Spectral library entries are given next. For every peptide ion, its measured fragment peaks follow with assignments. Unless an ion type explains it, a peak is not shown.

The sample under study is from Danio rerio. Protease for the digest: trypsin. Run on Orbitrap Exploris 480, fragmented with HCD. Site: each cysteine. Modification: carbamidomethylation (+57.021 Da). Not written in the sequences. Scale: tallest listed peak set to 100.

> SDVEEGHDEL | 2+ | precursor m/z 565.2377
110.071	64	imm H
175.072	62	a2
203.067	100	b2
302.135	24	b3
439.156	40	int EGHD
513.232	32	y4
570.253	50	y5
681.281	27	y6-H2O
699.296	60	y6
810.327	65	y7-H2O
828.337	79	y7
927.406	52	y8
Certainty: 0.99

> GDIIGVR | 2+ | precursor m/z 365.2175
173.056	10	b2
175.119	24	y1
286.139	12	b3
331.209	86	y3
444.293	100	y4
557.377	26	y5
Certainty: 0.95

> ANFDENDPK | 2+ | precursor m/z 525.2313
120.081	22	imm F
129.102	16	y1-H2O
130.087	3	y1-NH3
147.113	11	y1
158.092	7	a2
169.061	22	b2-NH3
186.088	37	b2
226.155	10	y2-H2O
234.124	6	int NF-CO
244.166	100	y2
262.119	3	int NF
263.103	4	int FD
316.129	3	b3-NH3
341.110	3	int DEN-H2O
359.120	3	int DEN
392.146	2	int FDE
431.157	4	b4-NH3
456.211	2	y4-NH3
473.239	9	y4
474.146	4	int DEND
584.268	5	y5-H2O
602.278	19	y5
717.305	31	y6
847.342	2	y7-NH3
864.374	33	y7
961.392	5	y8-NH3
978.408	2	y8
Certainty: 0.99